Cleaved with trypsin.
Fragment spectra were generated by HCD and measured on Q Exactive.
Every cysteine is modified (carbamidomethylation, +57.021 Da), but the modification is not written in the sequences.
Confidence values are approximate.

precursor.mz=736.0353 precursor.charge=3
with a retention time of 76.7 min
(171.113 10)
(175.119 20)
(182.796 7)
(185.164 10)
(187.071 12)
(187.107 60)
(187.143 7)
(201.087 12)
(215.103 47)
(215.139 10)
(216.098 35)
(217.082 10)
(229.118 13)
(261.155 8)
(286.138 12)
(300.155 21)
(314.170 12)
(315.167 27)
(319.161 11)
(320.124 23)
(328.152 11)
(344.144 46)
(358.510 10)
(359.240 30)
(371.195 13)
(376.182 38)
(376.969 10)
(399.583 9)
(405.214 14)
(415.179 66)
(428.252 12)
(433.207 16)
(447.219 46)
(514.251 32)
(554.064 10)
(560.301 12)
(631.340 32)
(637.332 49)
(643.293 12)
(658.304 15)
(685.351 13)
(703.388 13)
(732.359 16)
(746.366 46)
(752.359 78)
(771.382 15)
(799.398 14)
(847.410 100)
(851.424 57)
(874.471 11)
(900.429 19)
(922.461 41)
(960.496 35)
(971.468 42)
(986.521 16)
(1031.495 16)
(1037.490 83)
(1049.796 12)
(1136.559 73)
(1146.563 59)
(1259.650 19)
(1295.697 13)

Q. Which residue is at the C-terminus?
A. Arginine, written R.

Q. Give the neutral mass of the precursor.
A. That works out to 2205.084 Da: (m/z − 1.00728) × 3.

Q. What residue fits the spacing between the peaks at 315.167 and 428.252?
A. The gap amounts to 113.085; the matching residue is leucine or isoleucine (L/I) at residue mass 113.084.

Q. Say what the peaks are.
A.
- y1, 175.119
- b2, 216.098
- int. VDA, 286.138
- int. EAV, 300.155
- int. LEA, 314.170
- b3, 315.167
- int. LDD, 344.144
- y3, 359.240
- b4, 428.252
- y5, 637.332
- b6, 658.304
- y6, 752.359
- b7, 771.382
- y7, 851.424
- b8, 900.429
- y8, 922.461
- b9, 971.468
- y9, 1037.490
- y10, 1136.559

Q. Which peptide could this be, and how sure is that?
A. SQVLDDLEAVVDAVDYDAIR
Estimated confidence: very high, 99%

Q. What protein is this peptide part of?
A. short-chain-enoyl-CoA hydratase (crt, E6MHW1, Pseudoramibacter alactolyticus), residues 28 to 47.

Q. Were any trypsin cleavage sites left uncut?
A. No, none.

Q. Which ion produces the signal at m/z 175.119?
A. m/z: 175.119 | Ion: y1 | Description: the last residue (R), charge 1+